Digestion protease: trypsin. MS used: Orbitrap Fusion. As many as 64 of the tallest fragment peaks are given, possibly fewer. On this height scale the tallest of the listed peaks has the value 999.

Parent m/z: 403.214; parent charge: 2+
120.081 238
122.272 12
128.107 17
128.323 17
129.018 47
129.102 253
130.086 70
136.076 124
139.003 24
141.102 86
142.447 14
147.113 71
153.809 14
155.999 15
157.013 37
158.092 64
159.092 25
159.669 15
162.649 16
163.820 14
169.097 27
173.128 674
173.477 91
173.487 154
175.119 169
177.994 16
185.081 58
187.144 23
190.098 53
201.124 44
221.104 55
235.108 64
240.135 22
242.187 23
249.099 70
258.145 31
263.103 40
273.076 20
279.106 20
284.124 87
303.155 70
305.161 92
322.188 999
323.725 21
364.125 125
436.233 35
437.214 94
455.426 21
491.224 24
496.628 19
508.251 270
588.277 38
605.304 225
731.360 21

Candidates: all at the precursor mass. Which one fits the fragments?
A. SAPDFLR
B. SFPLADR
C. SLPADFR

Answer C: SLPADFR.

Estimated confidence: firm, 99%
Labelled peaks: {"y1": 175.119, "y2": 322.188, "y3": 437.214, "y4": 508.251, "y5": 605.304, "y5(2+)": 303.155, "b2": 201.124, "y1-NH3": 158.092, "y2-NH3": 305.161, "y4-NH3": 491.224, "y5-NH3": 588.277, "a2": 173.128, "int. PA-CO": 141.102, "int. PA": 169.097, "int. DF-CO": 235.108, "int. DF": 263.103, "int. PAD": 284.124, "Imm-F": 120.081}